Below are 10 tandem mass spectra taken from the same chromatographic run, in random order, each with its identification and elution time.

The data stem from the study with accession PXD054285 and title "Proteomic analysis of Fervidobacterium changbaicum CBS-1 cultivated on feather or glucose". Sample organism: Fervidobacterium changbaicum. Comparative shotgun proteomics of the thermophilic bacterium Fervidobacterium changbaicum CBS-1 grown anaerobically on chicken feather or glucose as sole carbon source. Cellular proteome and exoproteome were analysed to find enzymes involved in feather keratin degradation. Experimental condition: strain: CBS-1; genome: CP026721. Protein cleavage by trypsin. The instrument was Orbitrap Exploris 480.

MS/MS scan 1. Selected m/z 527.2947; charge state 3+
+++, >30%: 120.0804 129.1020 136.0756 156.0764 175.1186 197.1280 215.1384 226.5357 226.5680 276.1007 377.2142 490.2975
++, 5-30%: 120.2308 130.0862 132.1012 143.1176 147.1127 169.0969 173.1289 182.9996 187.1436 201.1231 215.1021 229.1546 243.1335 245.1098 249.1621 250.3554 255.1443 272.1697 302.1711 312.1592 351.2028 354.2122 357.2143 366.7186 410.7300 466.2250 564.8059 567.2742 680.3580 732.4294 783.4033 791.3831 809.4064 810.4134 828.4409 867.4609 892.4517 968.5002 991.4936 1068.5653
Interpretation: VDGIKVTDYVITTR
Confidence in the match: 0.99
Peak labels: y1 = 175.1186 | y3 = 377.2142 | y4 = 490.2975 | y7 = 867.4609 | y8 = 968.5002 | b2 = 215.1021 | b7++ = 357.2143 | b8 = 828.4409 | b9 = 991.4936 | imm. Y = 136.0756
Recorded at 62.9 min

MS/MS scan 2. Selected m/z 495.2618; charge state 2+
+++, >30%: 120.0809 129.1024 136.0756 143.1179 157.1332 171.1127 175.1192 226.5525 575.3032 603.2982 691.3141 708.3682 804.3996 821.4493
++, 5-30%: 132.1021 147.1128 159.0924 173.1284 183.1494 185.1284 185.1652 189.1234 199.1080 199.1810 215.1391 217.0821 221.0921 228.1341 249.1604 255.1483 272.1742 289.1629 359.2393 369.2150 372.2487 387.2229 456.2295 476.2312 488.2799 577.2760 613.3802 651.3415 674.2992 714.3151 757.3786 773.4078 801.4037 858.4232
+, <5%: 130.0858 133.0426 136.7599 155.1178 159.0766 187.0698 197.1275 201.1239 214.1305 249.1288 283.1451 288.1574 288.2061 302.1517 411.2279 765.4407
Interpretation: GRGGAGFPTGL
Confidence in the match: 0.99
Peak labels: y1 = 132.1021 | y2 = 189.1234 | y4 = 387.2229 | b2 = 214.1305 | b6 = 456.2295 | b7 = 603.2982 | b7++ = 302.1517 | b9 = 801.4037 | b10 = 858.4232 | y2-H2O = 171.1127 | y4-H2O = 369.2150 | a7 = 575.3032 | a9 = 773.4078 | imm. F = 120.0809
Recorded at 52.4 min

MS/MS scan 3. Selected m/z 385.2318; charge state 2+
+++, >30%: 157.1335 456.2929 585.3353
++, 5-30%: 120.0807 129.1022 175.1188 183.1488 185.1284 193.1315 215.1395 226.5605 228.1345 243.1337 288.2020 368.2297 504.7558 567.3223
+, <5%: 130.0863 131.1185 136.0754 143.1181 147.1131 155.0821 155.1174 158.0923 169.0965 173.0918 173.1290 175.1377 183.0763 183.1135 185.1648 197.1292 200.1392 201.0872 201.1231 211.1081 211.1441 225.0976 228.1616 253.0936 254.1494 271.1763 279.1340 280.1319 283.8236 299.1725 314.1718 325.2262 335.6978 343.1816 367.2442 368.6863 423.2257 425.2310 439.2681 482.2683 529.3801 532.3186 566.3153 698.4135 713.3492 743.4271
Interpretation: ALEAPIR
Confidence in the match: 0.98
Peak labels: y1 = 175.1188 | y2 = 288.2020 | y4 = 456.2929 | y5 = 585.3353 | y6 = 698.4135 | b2 = 185.1284 | b3 = 314.1718 | y1-NH3 = 158.0923 | y2-NH3 = 271.1763 | y3-H2O = 367.2442 | y3-NH3 = 368.2297 | y4-NH3 = 439.2681 | y5-H2O = 567.3223 | a2 = 157.1335 | int. AP = 169.0965 | int. EA-CO = 173.0918 | int. EA-H2O = 183.0763 | int. PI-CO = 183.1488 | int. EA = 201.0872 | int. PI = 211.1441 | int. LE-CO = 215.1395 | int. LE = 243.1337
Recorded at 33.0 min

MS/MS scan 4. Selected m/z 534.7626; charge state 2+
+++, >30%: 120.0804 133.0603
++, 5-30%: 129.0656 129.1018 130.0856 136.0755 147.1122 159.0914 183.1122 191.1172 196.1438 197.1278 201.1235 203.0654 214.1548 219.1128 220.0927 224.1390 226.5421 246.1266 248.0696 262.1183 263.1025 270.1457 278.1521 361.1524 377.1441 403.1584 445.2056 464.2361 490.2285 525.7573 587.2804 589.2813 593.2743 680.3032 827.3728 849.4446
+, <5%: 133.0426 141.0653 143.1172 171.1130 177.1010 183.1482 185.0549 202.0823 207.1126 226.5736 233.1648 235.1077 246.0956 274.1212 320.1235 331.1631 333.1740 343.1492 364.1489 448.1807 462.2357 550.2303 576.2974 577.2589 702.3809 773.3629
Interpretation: QLFSEWMK
Confidence in the match: 0.99
Peak labels: y1 = 147.1122 | y2 = 278.1521 | y3 = 464.2361 | y4 = 593.2743 | y5 = 680.3032 | y6 = 827.3728 | y1-H2O = 129.1018 | y1-NH3 = 130.0856 | b2-H2O = 224.1390 | b5-H2O = 587.2804 | b6-H2O = 773.3629 | a2 = 214.1548 | precursor-H2O++ = 525.7573 | int. FSE = 364.1489 | int. SEW = 403.1584 | int. FSEW = 550.2303 | imm. F = 120.0804 | imm. W = 159.0914
Recorded at 75.4 min

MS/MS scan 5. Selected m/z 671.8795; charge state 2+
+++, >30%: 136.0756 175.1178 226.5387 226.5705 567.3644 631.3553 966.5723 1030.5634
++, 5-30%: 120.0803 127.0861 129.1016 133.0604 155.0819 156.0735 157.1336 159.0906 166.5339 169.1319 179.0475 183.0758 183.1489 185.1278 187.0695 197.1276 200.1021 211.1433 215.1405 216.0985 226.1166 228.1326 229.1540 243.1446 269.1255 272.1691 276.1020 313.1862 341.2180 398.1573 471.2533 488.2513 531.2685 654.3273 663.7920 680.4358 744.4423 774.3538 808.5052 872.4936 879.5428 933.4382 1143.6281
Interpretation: IAQSAQLPVLM[Oxidation]R
Confidence in the match: 0.99
Peak labels: y1 = 175.1178 | y5 = 631.3553 | y6 = 744.4423 | y7 = 872.4936 | y9 = 1030.5634 | b2 = 185.1278 | b3 = 313.1862 | b5 = 471.2533 | y9-CH4SO = 966.5723 | a2 = 157.1336
Recorded at 56.2 min

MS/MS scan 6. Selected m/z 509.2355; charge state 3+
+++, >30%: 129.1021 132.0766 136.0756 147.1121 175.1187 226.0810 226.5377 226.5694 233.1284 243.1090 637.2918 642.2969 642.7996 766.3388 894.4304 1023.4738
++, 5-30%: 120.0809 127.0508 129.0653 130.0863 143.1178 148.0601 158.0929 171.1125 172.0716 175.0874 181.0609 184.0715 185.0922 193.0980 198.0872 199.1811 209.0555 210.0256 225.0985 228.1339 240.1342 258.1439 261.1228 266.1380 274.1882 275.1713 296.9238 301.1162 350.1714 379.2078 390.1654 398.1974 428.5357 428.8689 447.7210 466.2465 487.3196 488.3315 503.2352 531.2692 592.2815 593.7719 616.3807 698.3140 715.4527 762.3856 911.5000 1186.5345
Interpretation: NQPYEKEEEGFR
Confidence in the match: 0.99
Peak labels: y1 = 175.1187 | y3 = 379.2078 | y5 = 637.2918 | y6 = 766.3388 | y7 = 894.4304 | y7++ = 447.7210 | y8 = 1023.4738 | y9 = 1186.5345 | y9++ = 593.7719 | y10++ = 642.2969 | y10+++ = 428.5357 | b2 = 243.1090 | y1-NH3 = 158.0929 | b2-H2O = 225.0985 | b2-NH3 = 226.0810 | precursor-H2O+++ = 503.2352 | int. PYE = 390.1654 | imm. F = 120.0809 | imm. Y = 136.0756 | y10+++ isotope = 428.8689 | y10++ isotope = 642.7996
Recorded at 25.9 min

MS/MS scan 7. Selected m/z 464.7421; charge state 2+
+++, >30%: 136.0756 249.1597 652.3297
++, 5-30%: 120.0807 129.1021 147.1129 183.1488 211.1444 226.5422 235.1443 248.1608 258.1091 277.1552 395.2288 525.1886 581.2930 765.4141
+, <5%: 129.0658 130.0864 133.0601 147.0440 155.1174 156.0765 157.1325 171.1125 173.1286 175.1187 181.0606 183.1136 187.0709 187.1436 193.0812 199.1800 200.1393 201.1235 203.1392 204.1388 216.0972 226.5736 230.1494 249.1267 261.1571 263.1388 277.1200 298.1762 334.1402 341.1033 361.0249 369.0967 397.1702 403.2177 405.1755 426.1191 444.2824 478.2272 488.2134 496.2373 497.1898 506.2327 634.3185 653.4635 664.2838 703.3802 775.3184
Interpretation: YIAGEFTK
Confidence in the match: 0.99
Peak labels: y1 = 147.1129 | y2 = 248.1608 | y3 = 395.2288 | y5 = 581.2930 | y6 = 652.3297 | y7 = 765.4141 | b2 = 277.1552 | y1-H2O = 129.1021 | y1-NH3 = 130.0864 | y2-H2O = 230.1494 | y6-H2O = 634.3185 | a2 = 249.1597 | int. AG = 129.0658 | int. GE = 187.0709 | int. AGE = 258.1091 | int. EF = 277.1200 | int. GEF = 334.1402 | int. AGEF = 405.1755 | imm. F = 120.0807 | imm. Y = 136.0756
Recorded at 36.6 min

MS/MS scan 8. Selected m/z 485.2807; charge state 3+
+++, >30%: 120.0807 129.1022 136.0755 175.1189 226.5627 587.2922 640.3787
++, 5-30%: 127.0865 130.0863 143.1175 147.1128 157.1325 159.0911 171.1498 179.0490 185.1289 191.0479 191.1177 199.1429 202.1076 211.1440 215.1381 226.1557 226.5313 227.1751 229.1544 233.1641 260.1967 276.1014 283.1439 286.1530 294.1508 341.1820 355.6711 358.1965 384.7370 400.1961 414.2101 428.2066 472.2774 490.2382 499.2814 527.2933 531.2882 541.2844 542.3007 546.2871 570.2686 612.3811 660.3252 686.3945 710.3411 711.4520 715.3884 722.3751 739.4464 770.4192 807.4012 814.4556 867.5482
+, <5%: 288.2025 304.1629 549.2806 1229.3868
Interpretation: ERQLIVKPWER
Confidence in the match: 0.99
Peak labels: y1 = 175.1189 | y2 = 304.1629 | y3 = 490.2382 | y4 = 587.2922 | y4++ = 294.1508 | y5 = 715.3884 | y5++ = 358.1965 | y6 = 814.4556 | b2 = 286.1530 | b3 = 414.2101 | b4 = 527.2933 | b5 = 640.3787 | b6 = 739.4464 | b7 = 867.5482 | y4-NH3 = 570.2686 | a5 = 612.3811 | a6 = 711.4520 | imm. W = 159.0911
Recorded at 40.0 min

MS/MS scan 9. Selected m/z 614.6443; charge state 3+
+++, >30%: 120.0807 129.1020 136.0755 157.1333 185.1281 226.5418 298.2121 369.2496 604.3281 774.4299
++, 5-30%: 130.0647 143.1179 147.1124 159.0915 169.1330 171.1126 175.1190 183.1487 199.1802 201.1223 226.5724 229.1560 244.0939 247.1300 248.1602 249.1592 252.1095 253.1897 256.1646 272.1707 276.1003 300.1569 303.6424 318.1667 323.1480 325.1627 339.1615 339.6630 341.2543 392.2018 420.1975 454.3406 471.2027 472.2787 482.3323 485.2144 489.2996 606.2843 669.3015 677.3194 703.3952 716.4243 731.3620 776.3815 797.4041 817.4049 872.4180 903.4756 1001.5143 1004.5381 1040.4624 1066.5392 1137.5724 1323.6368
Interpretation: VPANHWAYEAVDQLTK
Confidence in the match: 0.99
Peak labels: y1 = 147.1124 | y2 = 248.1602 | y4 = 489.2996 | y5 = 604.3281 | y6 = 703.3952 | y7 = 774.4299 | y8 = 903.4756 | y9 = 1066.5392 | y10 = 1137.5724 | b7 = 776.3815 | b12++ = 677.3194 | y1-H2O = 129.1020 | y4-NH3 = 472.2787 | a2 = 169.1330 | int. EAV = 300.1569 | int. ANH = 323.1480 | int. PANH = 420.1975 | imm. Y = 136.0755 | imm. W = 159.0915
Recorded at 68.4 min

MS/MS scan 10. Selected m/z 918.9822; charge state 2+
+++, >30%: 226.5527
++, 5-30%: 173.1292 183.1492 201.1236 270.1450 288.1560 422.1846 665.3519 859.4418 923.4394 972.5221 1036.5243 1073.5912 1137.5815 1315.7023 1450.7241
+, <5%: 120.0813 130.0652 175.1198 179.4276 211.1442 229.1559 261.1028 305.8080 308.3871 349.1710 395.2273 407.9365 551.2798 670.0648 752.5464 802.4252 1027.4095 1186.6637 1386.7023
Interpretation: SISVAELTIGLM[Oxidation]IAC[Carbamidomethyl]SR
Confidence in the match: 0.99
Peak labels: y1 = 175.1198 | y3 = 422.1846 | y8 = 923.4394 | y9 = 1036.5243 | y10 = 1137.5815 | y13 = 1450.7241 | b2 = 201.1236 | b3 = 288.1560 | y7-CH4SO = 802.4252 | y8-CH4SO = 859.4418 | y11-CH4SO = 1186.6637 | y12-CH4SO = 1315.7023 | b3-H2O = 270.1450 | a2 = 173.1292
Recorded at 97.5 min